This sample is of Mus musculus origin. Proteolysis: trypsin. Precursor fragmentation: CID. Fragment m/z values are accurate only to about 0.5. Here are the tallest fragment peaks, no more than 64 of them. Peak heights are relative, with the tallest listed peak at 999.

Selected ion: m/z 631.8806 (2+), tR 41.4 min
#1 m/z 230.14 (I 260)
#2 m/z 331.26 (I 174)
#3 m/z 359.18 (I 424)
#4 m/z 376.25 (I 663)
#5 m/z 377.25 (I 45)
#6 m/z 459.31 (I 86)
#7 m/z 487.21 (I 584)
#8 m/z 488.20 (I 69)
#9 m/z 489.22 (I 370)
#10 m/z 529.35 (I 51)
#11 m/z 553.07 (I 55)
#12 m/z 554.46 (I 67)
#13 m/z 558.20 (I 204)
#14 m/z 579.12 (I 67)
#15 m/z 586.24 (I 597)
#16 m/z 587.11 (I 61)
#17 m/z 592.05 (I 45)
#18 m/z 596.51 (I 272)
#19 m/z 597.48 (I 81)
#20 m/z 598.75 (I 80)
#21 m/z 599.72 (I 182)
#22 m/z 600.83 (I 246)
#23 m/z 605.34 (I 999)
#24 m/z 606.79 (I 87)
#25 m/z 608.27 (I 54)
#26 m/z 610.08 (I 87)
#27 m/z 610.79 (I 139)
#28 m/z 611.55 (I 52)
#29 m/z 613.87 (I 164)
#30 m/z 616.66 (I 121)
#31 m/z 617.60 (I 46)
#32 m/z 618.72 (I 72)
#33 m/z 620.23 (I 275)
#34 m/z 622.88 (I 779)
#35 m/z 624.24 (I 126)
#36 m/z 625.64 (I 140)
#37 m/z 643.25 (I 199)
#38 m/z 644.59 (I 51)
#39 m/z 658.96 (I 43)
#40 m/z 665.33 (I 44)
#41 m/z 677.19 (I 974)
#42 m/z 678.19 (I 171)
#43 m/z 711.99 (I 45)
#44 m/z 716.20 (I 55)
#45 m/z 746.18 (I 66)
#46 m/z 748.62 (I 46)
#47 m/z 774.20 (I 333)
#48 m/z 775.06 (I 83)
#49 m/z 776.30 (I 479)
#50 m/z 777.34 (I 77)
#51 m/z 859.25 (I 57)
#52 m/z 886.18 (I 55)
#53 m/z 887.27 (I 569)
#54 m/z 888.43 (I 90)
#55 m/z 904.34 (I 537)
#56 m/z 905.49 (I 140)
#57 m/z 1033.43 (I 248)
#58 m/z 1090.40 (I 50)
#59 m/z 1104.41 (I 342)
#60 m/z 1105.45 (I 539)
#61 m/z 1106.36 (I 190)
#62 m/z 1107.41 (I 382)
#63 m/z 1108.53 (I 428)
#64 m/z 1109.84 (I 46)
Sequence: [+229.1629]-EQVGMIK[+229.1629]
Conf.: 0.99
Modifications: a TMT 6/10/11-plex tag on the N-terminus and a TMT 6/10/11-plex tag on K7; Formula: C50[13C]8H101N11[15N]2O15S; Monoisotopic mass: 1261.7470 Da; Error: -0.3 ppm; Share of listed intensity explained: 57%; Backbone bonds with an ion: 6 of 6; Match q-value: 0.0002; Source protein: Tau-tubulin kinase 1 (Ttbk1, Q6PCN3); Location: 246-252; Neutral mass: 1261.747 Da; Order taken from the database: none
Fragment ions:
  331.26 a1
  359.18 b1
  376.25 y1
  377.25 y1 13C
  459.31 a2
  487.21 b2
  488.20 b2 13C
  489.22 y2
  558.20 a3
  586.24 b3
  587.11 b3 13C
  620.23 y3
  622.88 p-H2O 2+
  643.25 b4
  677.19 y4
  678.19 y4 13C
  746.18 a5
  774.20 b5
  775.06 b5 13C
  776.30 y5
  777.34 y5 13C
  859.25 a6
  887.27 b6
  888.43 b6 13C
  904.34 y6
  905.49 y6 13C